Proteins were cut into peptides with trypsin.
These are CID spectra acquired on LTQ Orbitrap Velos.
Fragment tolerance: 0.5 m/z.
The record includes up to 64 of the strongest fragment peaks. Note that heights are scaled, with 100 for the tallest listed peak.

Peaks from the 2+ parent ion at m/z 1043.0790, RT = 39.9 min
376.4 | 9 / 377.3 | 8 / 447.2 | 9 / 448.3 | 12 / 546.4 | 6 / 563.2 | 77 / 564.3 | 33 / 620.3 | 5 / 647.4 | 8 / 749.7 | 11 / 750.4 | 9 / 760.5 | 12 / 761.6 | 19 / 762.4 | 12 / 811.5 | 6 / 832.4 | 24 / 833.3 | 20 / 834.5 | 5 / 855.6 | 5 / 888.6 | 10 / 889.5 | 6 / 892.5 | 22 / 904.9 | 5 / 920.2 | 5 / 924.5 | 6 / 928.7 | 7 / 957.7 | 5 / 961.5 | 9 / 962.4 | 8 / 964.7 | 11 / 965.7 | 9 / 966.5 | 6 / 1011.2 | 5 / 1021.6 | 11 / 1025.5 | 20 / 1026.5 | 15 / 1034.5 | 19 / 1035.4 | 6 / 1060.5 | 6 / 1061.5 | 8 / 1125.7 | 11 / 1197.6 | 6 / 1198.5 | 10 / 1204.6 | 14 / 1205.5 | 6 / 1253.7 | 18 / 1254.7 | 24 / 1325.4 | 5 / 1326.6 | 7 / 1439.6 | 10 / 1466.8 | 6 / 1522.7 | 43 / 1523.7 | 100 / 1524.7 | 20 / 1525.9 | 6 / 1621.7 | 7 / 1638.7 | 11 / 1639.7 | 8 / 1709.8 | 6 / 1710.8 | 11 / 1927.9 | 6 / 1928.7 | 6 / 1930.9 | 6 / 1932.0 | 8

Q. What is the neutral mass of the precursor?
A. That works out to 2084.143 Da: (m/z − 1.00728) × 2.

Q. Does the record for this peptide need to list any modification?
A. Yes, it is modified: a TMT 6/10/11-plex tag on the N-terminus and a TMT 6/10/11-plex tag on K15.

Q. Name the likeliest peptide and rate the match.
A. (+229.16)-FADGPDEVHQLTVAK(+229.16) (firm, 99%)

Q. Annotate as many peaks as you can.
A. 376.4 [y1] | 447.2 [y2] | 448.3 [b2] | 546.4 [y3] | 563.2 [b3] | 564.3 [b3+i] | 620.3 [b4] | 647.4 [y4] | 760.5 [y5] | 832.4 [b6] | 888.6 [y6] | 889.5 [y6+i] | 961.5 [b7] | 1025.5 [y7] | 1026.5 [y7+i] | 1060.5 [b8] | 1197.6 [b9] | 1253.7 [y9] | 1522.7 [y12] | 1621.7 [b13-17] | 1638.7 [b13] | 1639.7 [b13+i] | 1709.8 [b14]